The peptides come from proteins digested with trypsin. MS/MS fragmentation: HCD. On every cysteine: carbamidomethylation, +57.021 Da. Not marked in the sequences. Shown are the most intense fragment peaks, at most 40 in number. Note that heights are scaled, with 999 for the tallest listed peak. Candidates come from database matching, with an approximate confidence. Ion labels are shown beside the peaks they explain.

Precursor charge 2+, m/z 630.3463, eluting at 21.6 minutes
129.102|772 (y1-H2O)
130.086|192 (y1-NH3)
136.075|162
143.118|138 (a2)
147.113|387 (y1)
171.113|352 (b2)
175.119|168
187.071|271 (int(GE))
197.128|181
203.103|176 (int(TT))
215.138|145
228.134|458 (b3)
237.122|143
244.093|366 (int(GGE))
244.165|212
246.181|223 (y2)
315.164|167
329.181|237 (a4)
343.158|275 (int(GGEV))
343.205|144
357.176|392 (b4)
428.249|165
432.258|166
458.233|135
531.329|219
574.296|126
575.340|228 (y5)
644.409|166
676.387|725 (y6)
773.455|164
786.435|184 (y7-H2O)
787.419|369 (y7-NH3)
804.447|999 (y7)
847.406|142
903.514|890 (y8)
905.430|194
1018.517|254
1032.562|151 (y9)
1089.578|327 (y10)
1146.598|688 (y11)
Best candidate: LGGEVQTTEVVK, probability 99%
Formula: C54H94N14O20
Monoisotopic mass: 1258.6769 Da
Share of listed intensity explained: 74%
Bond coverage: 9 of 11
Observed mass: 1258.678 Da